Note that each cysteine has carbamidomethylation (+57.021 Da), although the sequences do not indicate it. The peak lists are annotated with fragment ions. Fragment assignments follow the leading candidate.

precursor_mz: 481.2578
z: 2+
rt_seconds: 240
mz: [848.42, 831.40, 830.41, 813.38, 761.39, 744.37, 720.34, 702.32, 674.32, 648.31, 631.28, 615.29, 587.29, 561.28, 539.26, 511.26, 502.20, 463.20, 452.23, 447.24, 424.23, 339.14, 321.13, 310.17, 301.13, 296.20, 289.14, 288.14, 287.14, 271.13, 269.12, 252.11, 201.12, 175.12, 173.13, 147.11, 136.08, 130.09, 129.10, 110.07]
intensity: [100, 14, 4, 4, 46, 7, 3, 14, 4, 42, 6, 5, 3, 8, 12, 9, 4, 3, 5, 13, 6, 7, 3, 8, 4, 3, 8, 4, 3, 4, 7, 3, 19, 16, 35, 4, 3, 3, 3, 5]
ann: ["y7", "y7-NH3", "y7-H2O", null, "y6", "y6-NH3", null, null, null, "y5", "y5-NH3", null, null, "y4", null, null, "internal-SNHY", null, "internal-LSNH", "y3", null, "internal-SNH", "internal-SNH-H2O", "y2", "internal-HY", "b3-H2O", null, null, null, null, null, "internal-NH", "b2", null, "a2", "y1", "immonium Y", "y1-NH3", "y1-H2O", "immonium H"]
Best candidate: ISLSNHYK
Certainty: 0.99
Molecular formula: C43H68N12O13; Calculated monoisotopic mass: 960.5029 Da; Share of listed intensity explained: 77%; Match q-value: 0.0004; Observed mass: 960.501 Da

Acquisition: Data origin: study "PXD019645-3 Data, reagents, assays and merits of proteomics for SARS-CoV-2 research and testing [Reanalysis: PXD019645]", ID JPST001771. The sample: material: cells. The digest was prepared with trypsin. The measurements were made on Orbitrap Fusion Lumos.